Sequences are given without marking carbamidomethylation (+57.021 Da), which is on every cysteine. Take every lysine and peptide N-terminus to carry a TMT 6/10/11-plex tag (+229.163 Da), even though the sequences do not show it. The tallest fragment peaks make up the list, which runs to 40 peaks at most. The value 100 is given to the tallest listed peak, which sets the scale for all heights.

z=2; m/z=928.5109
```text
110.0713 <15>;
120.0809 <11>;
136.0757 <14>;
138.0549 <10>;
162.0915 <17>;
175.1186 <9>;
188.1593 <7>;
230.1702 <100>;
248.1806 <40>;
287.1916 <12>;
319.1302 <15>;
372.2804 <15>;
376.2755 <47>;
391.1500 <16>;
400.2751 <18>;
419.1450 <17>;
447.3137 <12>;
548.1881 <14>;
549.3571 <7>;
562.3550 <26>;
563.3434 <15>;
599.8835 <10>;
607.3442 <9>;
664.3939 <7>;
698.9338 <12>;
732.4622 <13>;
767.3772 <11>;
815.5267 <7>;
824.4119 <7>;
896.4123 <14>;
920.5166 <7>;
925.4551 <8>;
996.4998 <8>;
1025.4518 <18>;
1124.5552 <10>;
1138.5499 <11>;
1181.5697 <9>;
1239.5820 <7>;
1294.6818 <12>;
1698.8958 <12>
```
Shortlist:
1) GLYTCTAQGIWK | 0.99
Chemical formula: C79[13C]8H136N18[15N]2O22S
Theoretical neutral mass: 1855.0068 Da
Precursor error: +0.2 ppm
Matched intensity: 51%
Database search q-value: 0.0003
From protein: Complement C1r subcomponent (C1R, A0A3Q1MGP1)
Location: 439-450
Taxon: Bos taurus
Measured neutral mass: 1855.007 Da
Stretches of unproven order: none
Labelled peaks:
y1	376.2755
y2	562.3550
y4	732.4622
b1	287.1916
b2	400.2751
b3	563.3434
b4	664.3939
b5	824.4119
b6	925.4551
b7	996.4998
b8	1124.5552
b9	1181.5697
b10	1294.6818
a2	372.2804
Y immonium	136.0757
cleaved tag	230.1702

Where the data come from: Source organism: Bos taurus. Conditions of this sample: material: serum; time: 12-24 h after calving; mixed groups: retained placenta and physiologic puerperium samples plus pooled internal standard. The digestion used trypsin. Data acquired on Q Exactive.